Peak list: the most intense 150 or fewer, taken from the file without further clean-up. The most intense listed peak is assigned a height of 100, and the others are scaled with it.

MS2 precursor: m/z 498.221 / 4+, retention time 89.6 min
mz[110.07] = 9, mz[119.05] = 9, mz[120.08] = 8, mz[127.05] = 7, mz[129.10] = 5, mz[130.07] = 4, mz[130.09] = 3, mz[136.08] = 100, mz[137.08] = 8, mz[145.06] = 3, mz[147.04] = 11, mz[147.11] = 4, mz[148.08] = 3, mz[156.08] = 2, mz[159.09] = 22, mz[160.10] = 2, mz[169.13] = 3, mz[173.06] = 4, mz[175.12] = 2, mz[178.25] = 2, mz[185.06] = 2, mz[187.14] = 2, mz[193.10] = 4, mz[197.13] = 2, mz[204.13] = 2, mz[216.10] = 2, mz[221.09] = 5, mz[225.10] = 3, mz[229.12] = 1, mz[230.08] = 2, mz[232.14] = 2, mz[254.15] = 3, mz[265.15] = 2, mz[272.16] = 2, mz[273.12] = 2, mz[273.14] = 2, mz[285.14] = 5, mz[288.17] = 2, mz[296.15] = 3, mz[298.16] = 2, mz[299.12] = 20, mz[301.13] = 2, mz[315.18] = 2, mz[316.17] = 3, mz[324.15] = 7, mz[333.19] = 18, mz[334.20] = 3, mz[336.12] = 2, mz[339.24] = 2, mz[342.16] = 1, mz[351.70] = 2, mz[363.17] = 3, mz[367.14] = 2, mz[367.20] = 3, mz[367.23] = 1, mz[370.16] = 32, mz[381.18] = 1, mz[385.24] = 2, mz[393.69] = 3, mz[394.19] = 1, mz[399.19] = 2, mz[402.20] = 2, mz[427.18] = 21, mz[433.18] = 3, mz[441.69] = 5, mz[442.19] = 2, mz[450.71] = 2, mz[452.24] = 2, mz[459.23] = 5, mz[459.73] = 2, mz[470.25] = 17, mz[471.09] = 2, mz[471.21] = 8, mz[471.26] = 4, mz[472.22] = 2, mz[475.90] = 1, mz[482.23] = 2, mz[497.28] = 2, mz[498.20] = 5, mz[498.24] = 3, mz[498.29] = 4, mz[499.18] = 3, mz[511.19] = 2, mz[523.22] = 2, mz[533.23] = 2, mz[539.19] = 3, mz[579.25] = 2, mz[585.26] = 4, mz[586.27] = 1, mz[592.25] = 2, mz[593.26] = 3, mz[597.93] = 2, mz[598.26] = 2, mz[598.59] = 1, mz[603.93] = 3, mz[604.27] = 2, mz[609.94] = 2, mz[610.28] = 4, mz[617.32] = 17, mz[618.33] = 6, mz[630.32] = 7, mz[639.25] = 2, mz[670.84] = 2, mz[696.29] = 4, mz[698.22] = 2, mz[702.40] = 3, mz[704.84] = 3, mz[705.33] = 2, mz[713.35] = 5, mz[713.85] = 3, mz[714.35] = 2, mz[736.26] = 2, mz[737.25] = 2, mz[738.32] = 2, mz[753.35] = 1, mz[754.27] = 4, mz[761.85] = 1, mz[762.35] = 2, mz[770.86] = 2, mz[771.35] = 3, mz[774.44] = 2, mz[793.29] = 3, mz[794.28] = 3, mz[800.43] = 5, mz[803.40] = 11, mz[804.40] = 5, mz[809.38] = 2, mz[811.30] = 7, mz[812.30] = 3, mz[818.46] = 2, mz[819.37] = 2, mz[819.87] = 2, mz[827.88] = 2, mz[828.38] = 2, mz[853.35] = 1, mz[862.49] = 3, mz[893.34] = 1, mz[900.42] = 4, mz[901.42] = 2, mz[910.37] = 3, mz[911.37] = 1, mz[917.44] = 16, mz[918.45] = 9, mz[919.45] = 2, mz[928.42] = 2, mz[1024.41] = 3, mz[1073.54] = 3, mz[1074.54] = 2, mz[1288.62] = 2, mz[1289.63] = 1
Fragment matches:
147.11,y1
333.19,y2
470.25,y3
617.32,y4
803.40,y5
402.20,y5(2+)
917.44,y6
459.23,y6(2+)
1073.54,y8
1288.62,y10
713.35,y11(2+)
475.90,y11(3+)
770.86,y12(2+)
827.88,y13(2+)
221.09,b2
336.12,b3
129.10,y1-H2O
130.09,y1-NH3
315.18,y2-H2O
316.17,y2-NH3
452.24,y3-H2O
393.69,y5-NH3(2+)
900.42,y6-NH3
450.71,y6-NH3(2+)
704.84,y11-NH3(2+)
761.85,y12-H2O(2+)
762.35,y12-NH3(2+)
819.37,y13-NH3(2+)
193.10,a2
145.06,int GD-CO
173.06,int GD
216.10,int SQ
225.10,int HS
230.08,int DN
273.12,int SQG
273.14,int NW-CO
285.14,int FH
296.15,int HW-CO
301.13,int NW
324.15,int HW
367.14,int NN[Deamidated]H
471.21,int WFH
585.26,int NWFH
110.07,imm(H)
120.08,imm(F)
136.08,imm(Y)
159.09,imm(W)
137.08,imm(Y) M+1
160.10,imm(W) M+1
334.20,y2 M+1
394.19,y5-NH3(2+) M+1
459.73,y6(2+) M+1
471.26,y3 M+1
472.22,int WFH M+1
586.27,int NWFH M+1
618.33,y4 M+1
705.33,y11-NH3(2+) M+1
713.85,y11(2+) M+1
714.35,y11(2+) M+2
804.40,y5 M+1
819.87,y13-NH3(2+) M+1
828.38,y13(2+) M+1
901.42,y6-NH3 M+1
918.45,y6 M+1
919.45,y6 M+2
1074.54,y8 M+1
1289.63,y10 M+1
Match: YGDNN[Deamidated]HSQGVNWFHWK
Est. probability: 85%
Not ruled out: YGDN[Deamidated]NHSQGVNWFHWK (15%)
The fragments leave the site open.
Modified residues: deamidation on N5 | Calculated monoisotopic mass: 1988.8554 Da | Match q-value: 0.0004 | Taxon: Homo sapiens | Stretches of unproven order: Y1-G2, S7-Q8, G9-V10

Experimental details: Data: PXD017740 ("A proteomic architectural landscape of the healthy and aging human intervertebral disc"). The sample was taken from Homo sapiens. The sample: material: intervertebral disc; extract: 4M guanidine hydrochloride extract, tryptic peptides; fraction: high pH reversed-phase fraction 2. Cleaved with trypsin. MS instrument: Orbitrap Fusion Lumos | fragmentation: HCD.